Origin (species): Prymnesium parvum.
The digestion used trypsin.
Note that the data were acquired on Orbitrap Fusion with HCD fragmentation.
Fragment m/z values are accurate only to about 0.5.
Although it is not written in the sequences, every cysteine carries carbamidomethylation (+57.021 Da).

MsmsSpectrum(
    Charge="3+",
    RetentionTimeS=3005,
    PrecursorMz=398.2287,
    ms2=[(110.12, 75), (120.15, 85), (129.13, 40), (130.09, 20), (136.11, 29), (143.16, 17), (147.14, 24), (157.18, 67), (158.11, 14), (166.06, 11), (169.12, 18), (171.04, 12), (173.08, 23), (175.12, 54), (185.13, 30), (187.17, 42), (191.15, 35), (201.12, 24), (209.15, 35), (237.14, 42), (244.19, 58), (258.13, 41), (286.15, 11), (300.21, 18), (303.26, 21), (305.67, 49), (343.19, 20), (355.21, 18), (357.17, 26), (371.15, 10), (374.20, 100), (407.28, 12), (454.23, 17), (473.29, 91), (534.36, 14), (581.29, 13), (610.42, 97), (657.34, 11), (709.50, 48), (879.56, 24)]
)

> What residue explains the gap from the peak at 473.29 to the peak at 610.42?
The gap equals 137.13 and corresponds to histidine (H), which has a residue mass of 137.06.

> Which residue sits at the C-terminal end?
Arginine, symbol R.

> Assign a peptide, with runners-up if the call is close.
LAEGLVHVAGAR
Reliability: very high, 99%

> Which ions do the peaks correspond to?
110.12 is immonium H; 157.18 is a2 or y1-H2O; 175.12 is y1; 185.13 is b2; 237.14 is y5++ or y7+++; 286.15 is a3 or y3-NH3; 303.26 is y3; 305.67 is y6++; 343.19 is a4; 355.21 is y7++; 357.17 is y4-NH3; 371.15 is b4; 374.20 is y4; 473.29 is y5; 610.42 is y6; 709.50 is y7; 879.56 is y9

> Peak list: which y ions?
y1, y3, y4, y5, y6, y7 and y9.

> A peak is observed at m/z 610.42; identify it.
The m/z 610.42 peak is y6, meaning the last 6 residues (HVAGAR), charge 1+.

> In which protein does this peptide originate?
UBA domain-containing protein (AB1Y20_004553, A0AB34IX26), residues 397 to 408.